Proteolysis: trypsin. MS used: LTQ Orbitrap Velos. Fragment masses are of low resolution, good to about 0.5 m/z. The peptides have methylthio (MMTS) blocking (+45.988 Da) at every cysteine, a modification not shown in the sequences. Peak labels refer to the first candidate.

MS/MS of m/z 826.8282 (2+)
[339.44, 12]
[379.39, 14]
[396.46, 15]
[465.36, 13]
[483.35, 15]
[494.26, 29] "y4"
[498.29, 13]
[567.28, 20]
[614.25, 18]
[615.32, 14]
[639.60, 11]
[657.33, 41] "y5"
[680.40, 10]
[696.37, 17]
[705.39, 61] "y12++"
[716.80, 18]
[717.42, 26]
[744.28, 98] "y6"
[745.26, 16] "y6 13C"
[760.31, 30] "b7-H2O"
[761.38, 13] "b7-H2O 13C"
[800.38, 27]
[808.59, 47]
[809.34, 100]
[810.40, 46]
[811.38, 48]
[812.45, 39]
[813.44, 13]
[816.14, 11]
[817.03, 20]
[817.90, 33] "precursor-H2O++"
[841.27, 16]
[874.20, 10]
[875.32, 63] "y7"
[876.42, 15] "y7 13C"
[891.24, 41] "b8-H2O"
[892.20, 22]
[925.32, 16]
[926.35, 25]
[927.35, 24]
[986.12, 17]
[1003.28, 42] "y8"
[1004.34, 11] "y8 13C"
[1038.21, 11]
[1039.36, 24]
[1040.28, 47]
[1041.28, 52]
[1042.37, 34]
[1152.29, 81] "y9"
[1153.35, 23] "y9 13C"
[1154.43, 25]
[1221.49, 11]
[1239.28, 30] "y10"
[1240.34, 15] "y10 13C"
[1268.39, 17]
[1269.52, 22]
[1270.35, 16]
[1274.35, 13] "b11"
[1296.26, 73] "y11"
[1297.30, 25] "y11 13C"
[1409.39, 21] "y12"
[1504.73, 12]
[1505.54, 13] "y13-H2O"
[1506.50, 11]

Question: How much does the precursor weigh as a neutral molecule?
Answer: Applying (m/z − 1.00728) × 2 yields 1651.642 Da.

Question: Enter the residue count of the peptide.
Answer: The peptide is 14 residues long.

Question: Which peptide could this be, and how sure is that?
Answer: ENLGSCQMSYDTMK (confidence 0.99)